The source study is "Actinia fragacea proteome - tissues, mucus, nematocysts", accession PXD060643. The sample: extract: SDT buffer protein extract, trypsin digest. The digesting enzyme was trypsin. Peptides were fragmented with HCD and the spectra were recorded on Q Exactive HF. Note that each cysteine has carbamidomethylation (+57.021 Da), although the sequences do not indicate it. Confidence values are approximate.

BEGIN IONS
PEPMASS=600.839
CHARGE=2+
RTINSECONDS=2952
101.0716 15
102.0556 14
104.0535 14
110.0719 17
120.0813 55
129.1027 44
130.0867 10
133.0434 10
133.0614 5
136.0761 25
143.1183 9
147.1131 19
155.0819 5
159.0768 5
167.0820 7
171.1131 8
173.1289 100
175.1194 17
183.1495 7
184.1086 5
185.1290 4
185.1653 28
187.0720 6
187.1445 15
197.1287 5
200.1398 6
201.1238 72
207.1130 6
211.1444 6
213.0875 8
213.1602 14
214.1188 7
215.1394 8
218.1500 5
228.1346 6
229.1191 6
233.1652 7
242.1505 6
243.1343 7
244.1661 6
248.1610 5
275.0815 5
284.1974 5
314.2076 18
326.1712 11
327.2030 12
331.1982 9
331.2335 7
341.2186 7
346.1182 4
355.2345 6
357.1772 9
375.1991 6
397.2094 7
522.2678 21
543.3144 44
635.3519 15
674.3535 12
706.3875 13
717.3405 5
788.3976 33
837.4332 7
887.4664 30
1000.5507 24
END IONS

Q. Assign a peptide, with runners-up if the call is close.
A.
1. TVIVNMPDIAK, secure, 99%

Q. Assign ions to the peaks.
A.
imm(M) 104.0535
y1-H2O 129.1027
y1-NH3 130.0867
y1 147.1131
a2 173.1289
internal-IA 185.1290
internal-VI-CO 185.1653
y2-H2O 200.1398
b2 201.1238
internal-PD 213.0875
internal-VI 213.1602
internal-VN 214.1188
y2 218.1500
internal-DI 229.1191
b3 314.2076
internal-PDI 326.1712
internal-IVN 327.2030
y3 331.2335
internal-PDIA 397.2094
y5 543.3144
y6 674.3535
y7 788.3976
y8 887.4664
y9 1000.5507

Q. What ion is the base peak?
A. m/z: 173.1289 | Ion: a2 | Description: the first 2 residues (TV), charge 1+, minus CO

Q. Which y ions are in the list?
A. y1, y2, y3, y5, y6, y7, y8 and y9.